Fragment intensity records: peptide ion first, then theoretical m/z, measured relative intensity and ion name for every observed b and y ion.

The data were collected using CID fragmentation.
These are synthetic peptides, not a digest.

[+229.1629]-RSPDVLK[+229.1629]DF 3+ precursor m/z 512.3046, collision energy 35
mz:193.639 ab:3 b1++, mz:237.155 ab:6 b2++, mz:343.195 ab:100 b4++, mz:386.271 ab:3 b1, mz:392.729 ab:6 b5++,
mz:425.765 ab:3 y5++, mz:449.271 ab:6 b6++, mz:473.303 ab:3 b2, mz:627.900 ab:6 b7++, mz:638.371 ab:9 y3,
mz:685.383 ab:11 b4, mz:751.455 ab:6 y4, mz:850.524 ab:26 y5

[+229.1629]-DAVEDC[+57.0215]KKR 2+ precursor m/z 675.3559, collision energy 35
mz:303.214 ab:7 y2, mz:345.197 ab:54 b1, mz:416.234 ab:12 b2, mz:418.208 ab:2 y6++, mz:431.309 ab:4 y3,
mz:467.742 ab:3 y7++, mz:503.261 ab:38 y8++, mz:515.303 ab:3 b3, mz:524.253 ab:4 b7++, mz:588.300 ab:19 b8++,
mz:591.340 ab:4 y4, mz:644.345 ab:80 b4, mz:706.366 ab:5 y5, mz:759.372 ab:1 b5, mz:835.409 ab:1 y6,
mz:919.403 ab:9 b6, mz:934.477 ab:19 y7, mz:1005.515 ab:29 y8, mz:1047.498 ab:46 b7, mz:1175.593 ab:100 b8

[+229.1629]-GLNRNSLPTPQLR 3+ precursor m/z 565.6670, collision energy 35
mz:175.119 ab:10 y1, mz:287.192 ab:4 b1, mz:288.203 ab:3 y2, mz:335.714 ab:22 b4++, mz:356.211 ab:5 y6++,
mz:392.735 ab:10 b5++, mz:400.276 ab:7 b2, mz:412.753 ab:2 y7++, mz:416.262 ab:2 y3, mz:436.251 ab:24 b6++,
mz:492.793 ab:28 b7++, mz:513.314 ab:28 y4, mz:514.319 ab:19 b3, mz:541.319 ab:10 b8++, mz:591.843 ab:41 b9++,
mz:614.362 ab:7 y5, mz:640.370 ab:8 b10++, mz:648.363 ab:6 y11++, mz:670.420 ab:2 b4, mz:704.905 ab:98 y12++,
mz:711.415 ab:100 y6, mz:760.941 ab:34 b12++, mz:784.463 ab:3 b5, mz:824.499 ab:11 y7, mz:871.495 ab:5 b6,
mz:911.531 ab:10 y8, mz:984.579 ab:6 b7, mz:1025.574 ab:13 y9, mz:1182.679 ab:2 b9

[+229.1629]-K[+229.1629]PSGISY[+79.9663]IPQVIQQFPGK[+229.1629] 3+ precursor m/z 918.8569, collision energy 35
mz:376.276 ab:17 y1, mz:414.771 ab:2 b4++, mz:433.297 ab:6 y2, mz:471.313 ab:8 b5++, mz:514.829 ab:5 b6++,
mz:530.350 ab:75 y3, mz:573.348 ab:3 y8++, mz:587.428 ab:21 b1, mz:636.344 ab:13 b7++, mz:637.377 ab:3 y9++,
mz:677.418 ab:51 y4, mz:684.481 ab:1 b2, mz:685.903 ab:44 y10++, mz:692.886 ab:74 b8++, mz:741.412 ab:3 b9++,
mz:742.445 ab:4 y11++, mz:771.513 ab:3 b3, mz:805.477 ab:55 y5, mz:828.534 ab:7 b4, mz:854.976 ab:90 b11++,
mz:863.960 ab:3 y12++, mz:911.518 ab:2 b12++, mz:933.536 ab:16 y6, mz:941.618 ab:5 b5, mz:964.018 ab:1 y14++,
mz:975.547 ab:32 b13++, mz:992.529 ab:2 y15++, mz:1028.651 ab:7 b6, mz:1036.045 ab:3 y16++, mz:1039.576 ab:60 b14++,
mz:1046.620 ab:23 y7, mz:1084.571 ab:8 y17++, mz:1113.110 ab:100 b15++, mz:1145.688 ab:10 y8, mz:1161.637 ab:2 b16++,
mz:1190.148 ab:5 b17++, mz:1271.680 ab:3 b7, mz:1273.747 ab:3 y9, mz:1370.799 ab:23 y10, mz:1384.764 ab:43 b8,
mz:1483.883 ab:1 y11, mz:1609.875 ab:3 b10, mz:1708.944 ab:1 b11, mz:1822.028 ab:2 b12

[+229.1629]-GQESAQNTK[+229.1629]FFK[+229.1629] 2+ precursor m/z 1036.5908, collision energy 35
mz:376.276 ab:45 y1, mz:415.250 ab:25 b2, mz:523.344 ab:47 y2, mz:544.293 ab:70 b3, mz:621.884 ab:10 y6++,
mz:631.325 ab:37 b4, mz:670.413 ab:82 y3, mz:685.913 ab:23 y7++, mz:701.888 ab:26 b9++, mz:702.362 ab:62 b5,
mz:721.432 ab:16 y8++, mz:764.948 ab:96 y9++, mz:775.422 ab:63 b10++, mz:829.469 ab:29 y10++, mz:830.421 ab:66 b6,
mz:848.957 ab:67 b11++, mz:893.499 ab:21 y11++, mz:944.464 ab:64 b7, mz:1045.511 ab:11 b8, mz:1128.718 ab:64 y5,
mz:1242.761 ab:74 y6, mz:1370.820 ab:56 y7, mz:1402.769 ab:74 b9, mz:1441.857 ab:48 y8, mz:1528.889 ab:100 y9,
mz:1549.838 ab:52 b10, mz:1657.931 ab:22 y10, mz:1696.906 ab:62 b11, mz:1785.990 ab:7 y11

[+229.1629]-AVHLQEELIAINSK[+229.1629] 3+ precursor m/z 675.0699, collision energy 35
mz:376.276 ab:17 y1, mz:389.742 ab:3 b5++, mz:454.264 ab:5 b6++, mz:463.308 ab:21 y2, mz:518.785 ab:39 b7++,
mz:537.335 ab:2 b3, mz:575.327 ab:80 b8++, mz:577.351 ab:53 y3, mz:623.366 ab:12 y9++, mz:631.869 ab:100 b9++,
mz:650.419 ab:4 b4, mz:667.388 ab:4 b10++, mz:690.435 ab:30 y4, mz:723.930 ab:43 b11++, mz:743.938 ab:3 y11++,
mz:761.472 ab:31 y5, mz:778.477 ab:3 b5, mz:780.951 ab:31 b12++, mz:824.467 ab:32 b13++, mz:874.556 ab:8 y6,
mz:907.520 ab:1 b6, mz:987.640 ab:2 y7, mz:1036.562 ab:1 b7, mz:1149.646 ab:2 b8

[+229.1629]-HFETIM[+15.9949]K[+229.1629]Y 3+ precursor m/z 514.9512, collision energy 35
mz:182.081 ab:6 y1, mz:322.174 ab:10 b3++, mz:343.691 ab:31 y3++, mz:367.229 ab:10 b1, mz:372.698 ab:47 b4++,
mz:400.233 ab:20 y4++, mz:429.240 ab:24 b5++, mz:450.757 ab:18 y5++, mz:502.757 ab:61 b6++, mz:539.339 ab:53 y2,
mz:643.340 ab:18 b3, mz:681.386 ab:4 b7++, mz:686.374 ab:100 y3, mz:744.388 ab:22 b4, mz:799.459 ab:6 y4,
mz:857.472 ab:16 b5, mz:900.506 ab:2 y5